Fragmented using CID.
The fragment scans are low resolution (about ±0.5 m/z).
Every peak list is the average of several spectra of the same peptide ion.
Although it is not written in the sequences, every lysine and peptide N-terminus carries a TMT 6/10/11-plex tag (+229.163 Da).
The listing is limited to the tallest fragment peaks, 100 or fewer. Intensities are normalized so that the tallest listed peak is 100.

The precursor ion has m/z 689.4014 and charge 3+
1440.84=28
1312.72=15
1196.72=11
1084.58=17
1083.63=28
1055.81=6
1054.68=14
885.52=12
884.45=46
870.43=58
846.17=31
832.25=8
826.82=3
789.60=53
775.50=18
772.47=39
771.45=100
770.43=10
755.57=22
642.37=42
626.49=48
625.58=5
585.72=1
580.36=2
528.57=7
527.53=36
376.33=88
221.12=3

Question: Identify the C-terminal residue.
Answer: K, lysine.

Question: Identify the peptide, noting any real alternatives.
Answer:
1. ALLDELQALDEHLK (very strong, 99%)

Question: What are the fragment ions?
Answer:
- y1, 376.33
- b3 or y7 2+, 527.53
- y3, 626.49
- b4, 642.37
- y4, 755.57
- y11 2+, 770.43
- b5, 771.45
- b5 iso1, 772.47
- b12 2+, 789.60
- y12 2+, 826.82
- b13 2+, 846.17
- y5, 870.43
- b6, 884.45
- b6 iso1, 885.52
- y7, 1054.68
- y7 iso1, 1055.81
- b8, 1083.63
- b8 iso1, 1084.58
- b9, 1196.72
- b11, 1440.84

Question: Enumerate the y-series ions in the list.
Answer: y1, y3, y4, y5, y7, y11 and y12.

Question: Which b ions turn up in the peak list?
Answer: b4, b5, b6, b8, b9, b11, b12 and b13.

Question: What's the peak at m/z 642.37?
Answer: m/z 642.37 = b4; the first 4 residues (ALLD), charge 1+.